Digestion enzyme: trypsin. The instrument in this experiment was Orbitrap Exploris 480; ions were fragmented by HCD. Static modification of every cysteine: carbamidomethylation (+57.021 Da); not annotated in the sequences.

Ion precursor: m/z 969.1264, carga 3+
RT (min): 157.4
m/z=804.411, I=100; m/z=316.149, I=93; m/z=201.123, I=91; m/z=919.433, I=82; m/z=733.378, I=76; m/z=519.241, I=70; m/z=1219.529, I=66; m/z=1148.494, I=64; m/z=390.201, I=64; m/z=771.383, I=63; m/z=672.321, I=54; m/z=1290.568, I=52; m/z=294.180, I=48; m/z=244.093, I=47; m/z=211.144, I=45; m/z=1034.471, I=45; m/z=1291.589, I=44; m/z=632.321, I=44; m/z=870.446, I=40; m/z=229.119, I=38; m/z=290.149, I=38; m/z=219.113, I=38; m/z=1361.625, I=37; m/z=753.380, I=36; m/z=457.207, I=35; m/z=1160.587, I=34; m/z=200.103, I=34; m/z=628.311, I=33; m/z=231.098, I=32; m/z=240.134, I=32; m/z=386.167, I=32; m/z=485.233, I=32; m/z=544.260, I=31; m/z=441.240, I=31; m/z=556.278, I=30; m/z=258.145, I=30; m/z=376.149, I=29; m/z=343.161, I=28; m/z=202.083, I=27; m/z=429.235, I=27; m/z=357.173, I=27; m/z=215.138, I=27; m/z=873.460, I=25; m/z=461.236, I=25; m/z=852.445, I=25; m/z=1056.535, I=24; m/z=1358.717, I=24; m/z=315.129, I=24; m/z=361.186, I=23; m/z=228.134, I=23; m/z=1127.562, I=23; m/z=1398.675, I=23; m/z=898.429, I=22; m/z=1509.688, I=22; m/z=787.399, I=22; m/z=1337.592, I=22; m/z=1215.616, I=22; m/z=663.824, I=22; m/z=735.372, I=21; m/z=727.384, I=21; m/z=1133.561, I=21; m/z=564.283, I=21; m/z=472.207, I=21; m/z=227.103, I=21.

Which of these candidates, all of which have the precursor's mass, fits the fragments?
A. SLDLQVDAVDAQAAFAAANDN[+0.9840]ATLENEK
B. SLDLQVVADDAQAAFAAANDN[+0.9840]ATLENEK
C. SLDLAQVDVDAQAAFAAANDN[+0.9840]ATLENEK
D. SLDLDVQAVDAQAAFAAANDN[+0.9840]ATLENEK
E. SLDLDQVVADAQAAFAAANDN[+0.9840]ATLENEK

E
b and y ion matches: 17 for A, 16 for B, 16 for C, 18 for D and 20 for E.

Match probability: 99%
Ions assigned: 200.10: AQ internal | 201.12: b2+ | 215.14: TL internal | 219.11: AF internal | 228.13: QV internal | 229.12: LD internal | 244.09: DQ internal | 258.15: y2-H2O+ | 290.15: AAF internal | 315.13: DAQ internal | 316.15: b3+ | 343.16: DQV internal | 361.19: AAFA internal | 386.17: ADAQ internal | 390.20: y3+ | 429.24: b4+ | 472.21: DLDQ internal | 519.24: y4+ | 544.26: b5+ | 632.32: y5+ | 672.32: b6+ | 733.38: y6+ | 753.38: b7-H2O+ | 771.38: b7+ | 787.40: y7-NH3+ | 804.41: y7+ | 852.45: b8-H2O+ | 870.45: b8+ | 919.43: y8+ | 1034.47: y9+ | 1056.54: b10+ | 1127.56: b11+ | 1148.49: y10+ | 1219.53: y11+ | 1290.57: y12+ | 1361.63: y13+